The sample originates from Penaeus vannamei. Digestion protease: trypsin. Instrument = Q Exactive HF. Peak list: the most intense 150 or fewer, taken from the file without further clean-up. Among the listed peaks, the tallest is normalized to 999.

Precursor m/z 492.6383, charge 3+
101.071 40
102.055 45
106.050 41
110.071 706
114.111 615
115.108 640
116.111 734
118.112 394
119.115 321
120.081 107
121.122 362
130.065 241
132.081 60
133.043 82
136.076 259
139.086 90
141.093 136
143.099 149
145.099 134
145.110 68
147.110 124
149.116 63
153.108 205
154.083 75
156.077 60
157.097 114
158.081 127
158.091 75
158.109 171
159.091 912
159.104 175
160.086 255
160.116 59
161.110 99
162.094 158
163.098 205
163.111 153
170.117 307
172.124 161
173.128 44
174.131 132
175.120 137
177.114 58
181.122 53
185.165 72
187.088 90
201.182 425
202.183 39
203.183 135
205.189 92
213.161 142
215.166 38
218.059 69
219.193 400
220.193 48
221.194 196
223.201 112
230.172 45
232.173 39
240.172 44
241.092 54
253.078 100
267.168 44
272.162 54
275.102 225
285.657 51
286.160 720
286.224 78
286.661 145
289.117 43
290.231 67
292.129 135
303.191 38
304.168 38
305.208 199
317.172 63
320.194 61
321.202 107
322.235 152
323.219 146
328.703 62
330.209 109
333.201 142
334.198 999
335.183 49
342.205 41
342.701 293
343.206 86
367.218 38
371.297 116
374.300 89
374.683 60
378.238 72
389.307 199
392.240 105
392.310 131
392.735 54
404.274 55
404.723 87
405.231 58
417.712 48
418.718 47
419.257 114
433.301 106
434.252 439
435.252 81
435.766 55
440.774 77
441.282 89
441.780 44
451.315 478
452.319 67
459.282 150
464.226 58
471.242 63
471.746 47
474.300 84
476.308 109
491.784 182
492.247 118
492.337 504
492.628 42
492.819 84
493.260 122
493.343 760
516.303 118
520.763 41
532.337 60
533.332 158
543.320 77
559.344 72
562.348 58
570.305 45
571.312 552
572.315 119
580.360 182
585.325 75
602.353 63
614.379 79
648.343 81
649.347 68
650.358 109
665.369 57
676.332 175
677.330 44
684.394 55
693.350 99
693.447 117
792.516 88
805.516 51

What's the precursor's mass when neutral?
1474.893 Da, from (m/z − 1.00728) × 3.

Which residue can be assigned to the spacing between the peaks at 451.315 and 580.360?
Here the gap is 129.045, a match for glutamate (E) with its residue mass of 129.043.

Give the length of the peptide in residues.
7 residues long.

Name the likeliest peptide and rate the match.
(itraq8)-EHIVIEK(itraq8) - very high

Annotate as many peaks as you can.
102.06 [imm. E]; 110.07 [imm. H]; 114.11 [reporter]; 115.11 [reporter]; 116.11 [reporter]; 118.11 [reporter]; 119.12 [reporter]; 121.12 [reporter]; 286.16 [b2++]; 286.66 [b2++ iso1]; 342.70 [b3++]; 343.21 [b3++ iso1]; 392.24 [b4++]; 434.25 [b1]; 435.25 [b1 iso1]; 451.32 [y1]; 452.32 [y1 iso1]; 543.32 [a2]; 562.35 [y2-H2O]; 571.31 [b2]; 572.32 [b2 iso1]; 580.36 [y2]; 684.39 [b3]; 693.45 [y3]; 792.52 [y4]

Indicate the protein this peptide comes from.
Ankyrin-2-like (C7M84_009642, A0A423T6A9), residues 1888 to 1894.

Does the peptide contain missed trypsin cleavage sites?
Zero missed sites.

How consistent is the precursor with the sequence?
The error is -2.6 ppm, given a calculated m/z of 492.6396.